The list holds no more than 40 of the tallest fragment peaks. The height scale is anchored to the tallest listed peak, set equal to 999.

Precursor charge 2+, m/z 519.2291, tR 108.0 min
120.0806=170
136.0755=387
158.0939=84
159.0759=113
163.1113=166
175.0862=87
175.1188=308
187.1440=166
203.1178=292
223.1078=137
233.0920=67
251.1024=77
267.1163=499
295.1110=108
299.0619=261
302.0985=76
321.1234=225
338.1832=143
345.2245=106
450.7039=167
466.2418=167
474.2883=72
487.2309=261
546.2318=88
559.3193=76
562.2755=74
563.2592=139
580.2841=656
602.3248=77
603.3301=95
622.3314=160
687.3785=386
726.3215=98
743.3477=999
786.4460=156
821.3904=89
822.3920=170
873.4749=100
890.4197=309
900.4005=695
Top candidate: M(+15.99)FYNQYR - firm, 99%
Modified residues: oxidation on M1
Monoisotopic mass: 1036.4437 Da
Mass error: -0.0 ppm
Cleavages seen: 6 of 6
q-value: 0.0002
Source protein: MPT51/MPB51 antigen (mpt51, P9WQN7)
Residues: 255-261
Species: Mycobacterium tuberculosis
Identified fragments:
| m/z | ion |
|---|---|
| 120.0806 | imm(F) |
| 136.0755 | imm(Y) |
| 158.0939 | y1-NH3 |
| 175.1188 | y1 |
| 267.1163 | a2 |
| 295.1110 | b2 |
| 338.1832 | y2 |
| 466.2418 | y3 |
| 487.2309 | p-CH4SO++ |
| 562.2755 | y4-H2O |
| 563.2592 | y4-NH3 |
| 580.2841 | y4 |
| 726.3215 | y5-NH3 |
| 743.3477 | y5 |
| 890.4197 | y6 |
Probably co-isolated: YSVGAVDAVR/2 at m/z 518.78, with b2 251.1024, y3 345.2245, y5 559.3193, y7 687.3785, y8 786.4460, y9 873.4749

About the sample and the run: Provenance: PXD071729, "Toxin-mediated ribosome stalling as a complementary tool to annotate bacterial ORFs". Sample source (organism): Mycobacterium tuberculosis H37Rv. Peptides were generated by digestion with trypsin. Measurements were performed with Orbitrap Eclipse as the instrument.